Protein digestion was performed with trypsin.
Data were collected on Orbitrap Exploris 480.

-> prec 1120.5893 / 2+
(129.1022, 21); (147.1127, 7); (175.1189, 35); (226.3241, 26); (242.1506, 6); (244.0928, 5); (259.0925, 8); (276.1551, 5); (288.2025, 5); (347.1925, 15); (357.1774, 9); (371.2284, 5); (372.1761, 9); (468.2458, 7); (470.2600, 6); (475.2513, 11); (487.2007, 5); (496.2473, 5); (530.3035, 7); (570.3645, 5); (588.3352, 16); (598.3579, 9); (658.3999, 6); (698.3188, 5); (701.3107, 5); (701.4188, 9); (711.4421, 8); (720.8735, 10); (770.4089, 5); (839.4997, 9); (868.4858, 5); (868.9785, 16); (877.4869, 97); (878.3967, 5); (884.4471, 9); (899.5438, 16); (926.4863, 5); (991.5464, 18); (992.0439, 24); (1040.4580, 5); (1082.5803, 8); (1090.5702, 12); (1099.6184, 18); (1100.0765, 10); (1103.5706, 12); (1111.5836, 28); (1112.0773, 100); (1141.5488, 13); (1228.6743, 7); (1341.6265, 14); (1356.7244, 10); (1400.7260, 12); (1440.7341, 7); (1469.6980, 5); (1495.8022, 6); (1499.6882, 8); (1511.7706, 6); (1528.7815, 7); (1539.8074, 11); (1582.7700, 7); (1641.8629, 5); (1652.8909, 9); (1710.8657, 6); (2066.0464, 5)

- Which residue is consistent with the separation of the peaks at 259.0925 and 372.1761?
  Observed difference: 113.0836. Matching residue: leucine or isoleucine (L/I). Residue mass: 113.0841.

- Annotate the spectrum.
  175.1189 -> y1+ | 288.2025 -> y2+ | 530.3035 -> y4+ | 658.3999 -> y5+ | 899.5438 -> y7+ | 1099.6184 -> y9+ | 1228.6743 -> y10+ | 1356.7244 -> y11+ | 877.4869 -> y14++ | 991.5464 -> y16++ | 259.0925 -> b2+ | 372.1761 -> b3+ | 487.2007 -> b4+ | 884.4471 -> b7+ | 1141.5488 -> b9+ | 1341.6265 -> b11+ | 1469.6980 -> b12+ | 1582.7700 -> b13+ | 1710.8657 -> b14+ | 2066.0464 -> b17+ | 1495.8022 -> y12-NH3+ | 868.4858 -> y14-H2O++ | 868.9785 -> y14-NH3++ | 926.4863 -> y15-NH3++ | 1111.5836 -> precursor-H2O++ | 1112.0773 -> precursor-NH3++ | 242.1506 -> int QL | 244.0928 -> int DQ | 357.1774 -> int LDQ | 470.2600 -> int LDQL | 992.0439 -> y16++ iso1

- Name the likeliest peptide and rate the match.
  1) [Acetyl]-SELDQLRQEAEQLKNQIR: very strong, 99%
Likely co-fragmented peptide: KLENLLQGGEVEEVILQAEK/2 at m/z 1120.12, with 147.1127 -> y1+ | 276.1551 -> y2+ | 347.1925 -> y3+ | 371.2284 -> b3+ | 475.2513 -> y4+ | 588.3352 -> y5+ | 598.3579 -> b5+ | 701.4188 -> y6+ | 711.4421 -> b6+ | 839.4997 -> b7+ | 1082.5803 -> b10+ | 1400.7260 -> y13+ | 1528.7815 -> y14+ | 1641.8629 -> y15+